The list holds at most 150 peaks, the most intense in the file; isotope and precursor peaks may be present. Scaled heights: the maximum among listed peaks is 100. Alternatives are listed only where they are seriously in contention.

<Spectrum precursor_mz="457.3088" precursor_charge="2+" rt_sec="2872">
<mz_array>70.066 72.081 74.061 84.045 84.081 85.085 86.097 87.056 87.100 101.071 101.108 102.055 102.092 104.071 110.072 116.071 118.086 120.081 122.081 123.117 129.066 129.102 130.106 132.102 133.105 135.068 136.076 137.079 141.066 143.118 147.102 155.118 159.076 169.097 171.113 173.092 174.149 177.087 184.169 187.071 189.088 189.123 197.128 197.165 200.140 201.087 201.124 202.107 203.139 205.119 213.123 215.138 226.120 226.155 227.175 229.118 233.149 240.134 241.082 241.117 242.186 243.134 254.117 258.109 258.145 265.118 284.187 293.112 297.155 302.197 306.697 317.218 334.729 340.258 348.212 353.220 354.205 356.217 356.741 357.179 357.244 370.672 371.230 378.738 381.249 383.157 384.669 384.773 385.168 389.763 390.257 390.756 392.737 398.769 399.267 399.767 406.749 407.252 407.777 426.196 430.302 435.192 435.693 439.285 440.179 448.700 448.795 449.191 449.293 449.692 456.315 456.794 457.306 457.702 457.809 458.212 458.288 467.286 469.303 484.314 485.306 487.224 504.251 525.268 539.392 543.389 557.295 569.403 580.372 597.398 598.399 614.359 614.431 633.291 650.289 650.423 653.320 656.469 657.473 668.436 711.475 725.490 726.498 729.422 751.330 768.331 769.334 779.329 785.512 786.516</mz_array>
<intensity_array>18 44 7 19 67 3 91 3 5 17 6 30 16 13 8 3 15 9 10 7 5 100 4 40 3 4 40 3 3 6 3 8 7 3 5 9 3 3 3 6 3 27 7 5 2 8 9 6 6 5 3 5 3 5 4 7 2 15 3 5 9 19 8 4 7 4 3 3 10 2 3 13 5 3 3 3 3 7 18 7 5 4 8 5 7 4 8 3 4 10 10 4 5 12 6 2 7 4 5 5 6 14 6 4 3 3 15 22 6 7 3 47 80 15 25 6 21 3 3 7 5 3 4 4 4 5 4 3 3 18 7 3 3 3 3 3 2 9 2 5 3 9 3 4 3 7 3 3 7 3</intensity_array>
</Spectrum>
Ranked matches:
1. KEILLKAV, 99%
Molecular formula: C43H80N10O11; Precursor mass error: +2.5 ppm; Backbone bonds with an ion: 7 of 7; Protein match: Target of rapamycin complex 2 subunit MAPKAP1 (MAPKAP1, Q9BPZ7); Protein positions: 302-309; Stretches of unproven order: none
Ions assigned: immonium V at 72.081; immonium E-H2O at 84.045; immonium K-NH3 at 84.081; immonium K-NH3 isotope at 85.085; immonium L/I at 86.097; immonium L/I isotope at 87.100; a1 at 101.108; immonium E at 102.055; y1 at 118.086; y2-H2O at 171.113; y2 at 189.123; b2-H2O at 240.134; b2-NH3 at 241.117; b2 at 258.145; y3 at 317.218; internal ILL at 340.258; b3-H2O at 353.220; b3-NH3 at 354.205; internal EIL at 356.217; b3 at 371.230; b7-H2O++ at 389.763; b7-NH3++ at 390.257; b7-NH3++ isotope at 390.756; b7++ at 398.769; b7++ isotope at 399.267; b7++ 2nd isotope at 399.767; y4 at 430.302; precursor-NH3++ at 448.795; precursor-NH3++ isotope at 449.293; a4 at 456.315; precursor++ at 457.306; precursor++ isotope at 457.809; b4-NH3 at 467.286; internal EILL at 469.303; b4 at 484.314; y5 at 543.389; a5 at 569.403; b5-NH3 at 580.372; b5 at 597.398; b5 isotope at 598.399; y6 at 656.469; y6 isotope at 657.473; b6 at 725.490; b6 isotope at 726.498; y7 at 785.512; y7 isotope at 786.516

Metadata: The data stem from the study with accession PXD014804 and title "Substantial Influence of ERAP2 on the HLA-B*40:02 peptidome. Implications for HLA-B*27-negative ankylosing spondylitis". The sample was taken from Homo sapiens. Recorded for this sample: strain: HMy2.C1R transfected with HLA-B*40:02; material: B lymphoblastoid cells; extract: HLA class I-bound peptides (W6/32 immunoaffinity, acid elution). The experiment did not involve protease digestion of the sample. The instrument was Q Exactive, and the fragmentation method was HCD.